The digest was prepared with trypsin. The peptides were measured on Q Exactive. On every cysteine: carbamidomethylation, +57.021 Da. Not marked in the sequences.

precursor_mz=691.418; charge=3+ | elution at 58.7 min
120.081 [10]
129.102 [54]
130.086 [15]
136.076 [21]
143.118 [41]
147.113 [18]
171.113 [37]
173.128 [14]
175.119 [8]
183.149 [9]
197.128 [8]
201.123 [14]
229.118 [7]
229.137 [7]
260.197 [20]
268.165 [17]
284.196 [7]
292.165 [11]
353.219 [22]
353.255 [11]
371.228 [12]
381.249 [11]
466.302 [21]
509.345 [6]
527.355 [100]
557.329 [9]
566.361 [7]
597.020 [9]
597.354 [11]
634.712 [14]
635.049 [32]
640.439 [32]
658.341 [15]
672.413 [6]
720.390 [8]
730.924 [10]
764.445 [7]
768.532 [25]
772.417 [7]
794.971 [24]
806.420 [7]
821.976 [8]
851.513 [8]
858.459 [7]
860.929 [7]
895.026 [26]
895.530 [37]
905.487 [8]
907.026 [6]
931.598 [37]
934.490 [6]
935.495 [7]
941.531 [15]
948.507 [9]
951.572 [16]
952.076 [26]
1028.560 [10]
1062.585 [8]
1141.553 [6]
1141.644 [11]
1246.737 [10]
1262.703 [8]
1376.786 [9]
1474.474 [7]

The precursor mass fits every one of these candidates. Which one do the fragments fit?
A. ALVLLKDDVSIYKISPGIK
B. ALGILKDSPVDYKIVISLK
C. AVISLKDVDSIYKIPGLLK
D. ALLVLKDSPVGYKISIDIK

C; AVISLKDVDSIYKIPGLLK. Count the b and y ions that match: 5 for A, 4 for B, 22 for C and 3 for D.

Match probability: 99%
Fragment ions: {"y(1)+": 147.113, "y(2)+": 260.197, "y(5)+": 527.355, "y(6)+": 640.439, "y(7)+": 768.532, "y(8)+": 931.598, "y(8)++": 466.302, "y(10)++": 566.361, "y(11)+": 1246.737, "y(13)++": 730.924, "y(14)++": 794.971, "y(15)++": 851.513, "y(16)++": 895.026, "y(16)+++": 597.020, "y(17)++": 951.572, "y(17)+++": 634.712, "b(2)+": 171.113, "b(3)+": 284.196, "b(4)+": 371.228, "b(9)+": 941.531, "b(10)+": 1028.560, "b(11)+": 1141.644, "b(15)++": 821.976, "b(17)++": 907.026, "y(1)-H2O+": 129.102, "y(1)-NH3+": 130.086, "b(4)-H2O+": 353.219, "b(14)-H2O++": 764.445, "a(2)+": 143.118, "int. IS-CO": 173.128, "int. IS": 201.123, "int. IPG": 268.165, "int. YK": 292.165, "int. IPGL": 381.249, "immonium Y": 136.076, "y(16)+++ isotope": 597.354, "y(17)+++ isotope": 635.049, "y(16)++ isotope": 895.530, "y(17)++ isotope": 952.076}